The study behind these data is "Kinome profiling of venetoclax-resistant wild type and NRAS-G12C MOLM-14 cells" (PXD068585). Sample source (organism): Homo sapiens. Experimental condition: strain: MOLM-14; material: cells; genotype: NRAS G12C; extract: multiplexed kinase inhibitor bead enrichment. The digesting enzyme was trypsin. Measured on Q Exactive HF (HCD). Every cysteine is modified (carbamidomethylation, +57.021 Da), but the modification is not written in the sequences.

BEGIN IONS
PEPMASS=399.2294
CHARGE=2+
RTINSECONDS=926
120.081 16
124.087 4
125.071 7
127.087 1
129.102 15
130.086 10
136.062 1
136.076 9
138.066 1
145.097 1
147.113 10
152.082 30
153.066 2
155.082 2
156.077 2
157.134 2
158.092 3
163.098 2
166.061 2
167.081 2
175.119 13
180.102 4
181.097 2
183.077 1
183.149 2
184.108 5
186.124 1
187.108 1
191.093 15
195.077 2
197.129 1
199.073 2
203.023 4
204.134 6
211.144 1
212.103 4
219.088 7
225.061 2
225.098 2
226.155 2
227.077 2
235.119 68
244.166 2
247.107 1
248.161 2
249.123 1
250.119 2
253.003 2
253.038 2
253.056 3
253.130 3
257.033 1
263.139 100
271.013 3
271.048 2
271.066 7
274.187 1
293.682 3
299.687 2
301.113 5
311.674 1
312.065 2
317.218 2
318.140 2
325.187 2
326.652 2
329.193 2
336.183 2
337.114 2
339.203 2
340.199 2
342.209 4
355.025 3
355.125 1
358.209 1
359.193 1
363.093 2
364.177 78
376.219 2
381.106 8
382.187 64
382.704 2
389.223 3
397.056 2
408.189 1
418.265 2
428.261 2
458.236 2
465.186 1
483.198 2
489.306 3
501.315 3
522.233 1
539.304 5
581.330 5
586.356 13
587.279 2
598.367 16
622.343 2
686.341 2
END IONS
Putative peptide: NPPIQTK 90%
Formula: C35H60N10O11; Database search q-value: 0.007; Protein: Arachidonate 12-lipoxygenase, 12R-type (ALOX12B, O75342); Position in protein: 601-607; Taxon: Homo sapiens; Measured neutral mass: 796.444 Da
Ion assignments: y1-H2O 129.102, y1-NH3 130.086, y1 147.113, a2 184.108, b2-NH3 195.077, b2 212.103, y2 248.161, y5++ 293.682, y6++ 342.209, y3-H2O 358.209, y3-NH3 359.193, y3 376.219, y4 489.306, y5 586.356